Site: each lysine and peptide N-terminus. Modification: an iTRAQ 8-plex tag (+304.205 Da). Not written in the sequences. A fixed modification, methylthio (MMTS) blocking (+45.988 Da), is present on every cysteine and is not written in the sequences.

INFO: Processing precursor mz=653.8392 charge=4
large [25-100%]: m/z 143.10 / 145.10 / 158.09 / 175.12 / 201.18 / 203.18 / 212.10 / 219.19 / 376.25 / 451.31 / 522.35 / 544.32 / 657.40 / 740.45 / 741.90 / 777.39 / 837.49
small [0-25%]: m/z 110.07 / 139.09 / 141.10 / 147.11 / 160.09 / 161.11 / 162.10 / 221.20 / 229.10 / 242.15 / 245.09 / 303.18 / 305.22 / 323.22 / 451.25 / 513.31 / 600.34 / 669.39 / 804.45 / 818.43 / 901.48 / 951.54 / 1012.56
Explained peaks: y5 (657.40); y7-CH4SO (837.49); y1 (175.12); b9^2 (777.39); y4 (544.32); y7^2 (451.25); y2 (303.18); y6 (804.45); y7 (901.48)
Proposed peptides:
#1 GKEDEGEEAASPM[Oxidation]LQIQR (confidence 0.90)
Intensity explained: 23%
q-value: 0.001
From protein: Cytoplasmic dynein 1 heavy chain 1 (DYNC1H1, Q14204)

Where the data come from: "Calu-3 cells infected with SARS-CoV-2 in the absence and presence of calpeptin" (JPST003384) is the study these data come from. Sample: Homo sapiens. Conditions of this sample: strain: Calu-3; material: cells. Enzyme used for proteolysis: trypsin. Instrument | TripleTOF 5600.